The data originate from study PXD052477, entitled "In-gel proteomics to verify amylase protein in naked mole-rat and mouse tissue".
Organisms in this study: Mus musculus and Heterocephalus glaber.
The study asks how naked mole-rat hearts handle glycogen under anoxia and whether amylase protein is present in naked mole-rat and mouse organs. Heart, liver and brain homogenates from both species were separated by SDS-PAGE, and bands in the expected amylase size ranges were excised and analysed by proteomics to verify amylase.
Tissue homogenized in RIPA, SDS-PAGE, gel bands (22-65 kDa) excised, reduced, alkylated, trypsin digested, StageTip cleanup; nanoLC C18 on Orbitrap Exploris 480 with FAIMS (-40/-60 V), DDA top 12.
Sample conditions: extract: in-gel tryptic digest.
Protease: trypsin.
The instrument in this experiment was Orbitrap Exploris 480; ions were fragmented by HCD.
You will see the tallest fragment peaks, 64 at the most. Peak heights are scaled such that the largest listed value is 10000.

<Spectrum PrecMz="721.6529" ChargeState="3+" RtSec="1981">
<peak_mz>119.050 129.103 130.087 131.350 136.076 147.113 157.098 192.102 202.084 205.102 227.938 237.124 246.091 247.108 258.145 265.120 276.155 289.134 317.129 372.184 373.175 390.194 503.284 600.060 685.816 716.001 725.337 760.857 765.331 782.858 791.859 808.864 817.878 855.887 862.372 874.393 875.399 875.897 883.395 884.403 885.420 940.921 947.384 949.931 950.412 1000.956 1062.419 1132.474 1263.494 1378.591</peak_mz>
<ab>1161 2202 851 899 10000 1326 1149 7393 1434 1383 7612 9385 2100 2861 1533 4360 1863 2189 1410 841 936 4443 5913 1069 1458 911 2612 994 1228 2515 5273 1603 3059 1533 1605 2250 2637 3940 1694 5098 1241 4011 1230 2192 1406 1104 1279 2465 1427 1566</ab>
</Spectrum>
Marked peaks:
mz,ion
129.103,y1-18
130.087,y1-17
136.076,immonium Y
147.113,y1
237.124,a2
246.091,internal MGG
247.108,b2-18
258.145,y2-18
265.120,b2
276.155,y2
317.129,internal MGGA
372.184,y3-18
373.175,y3-17
390.194,y3
503.284,y4
685.816,y10^2+
782.858,y12-18^2+
791.859,y12^2+
855.887,y14^2+
875.399,y15-18^2+
875.897,y15-17^2+
884.403,y15^2+
940.921,y16-18^2+
949.931,y16^2+
Peptide: YTMGGAPDYDRSQW(diox)LNEK
Estimated probability: 0.80
Alternative assignments: none of these 0.20
Precursor neutral mass: 2161.937 Da